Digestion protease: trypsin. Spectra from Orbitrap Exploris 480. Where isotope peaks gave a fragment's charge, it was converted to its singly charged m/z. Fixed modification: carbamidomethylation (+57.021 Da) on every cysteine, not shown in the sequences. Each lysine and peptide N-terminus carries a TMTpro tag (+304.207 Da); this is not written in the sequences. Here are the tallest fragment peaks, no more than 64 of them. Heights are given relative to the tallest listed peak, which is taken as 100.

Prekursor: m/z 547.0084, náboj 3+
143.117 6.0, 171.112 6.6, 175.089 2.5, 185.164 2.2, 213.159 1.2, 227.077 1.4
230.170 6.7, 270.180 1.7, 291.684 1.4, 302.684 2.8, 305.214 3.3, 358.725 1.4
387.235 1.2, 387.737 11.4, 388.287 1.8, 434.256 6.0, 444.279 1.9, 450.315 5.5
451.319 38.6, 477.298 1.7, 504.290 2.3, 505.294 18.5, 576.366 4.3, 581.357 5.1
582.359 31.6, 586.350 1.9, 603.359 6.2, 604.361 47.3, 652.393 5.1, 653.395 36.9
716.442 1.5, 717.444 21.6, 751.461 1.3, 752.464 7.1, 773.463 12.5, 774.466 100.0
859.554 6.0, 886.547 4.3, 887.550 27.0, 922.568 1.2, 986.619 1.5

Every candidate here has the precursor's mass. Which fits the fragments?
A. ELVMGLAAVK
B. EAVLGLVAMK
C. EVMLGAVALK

B

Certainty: very strong
Peak identities:
451.319,y1+
582.359,y2+
291.684,y2++
653.395,y3+
752.464,y4+
922.568,y6+
434.256,b1+
505.294,b2+
604.361,b3+
717.444,b4+
774.466,b5+
887.550,b6+
986.619,b7+
586.350,b3-H2O+
477.298,a2+
576.366,a3+
859.554,a6+
143.117,int. AV-CO
171.112,int. AV
185.164,int. VL-CO
213.159,int. VL
270.180,int. VLG
305.214,tag ion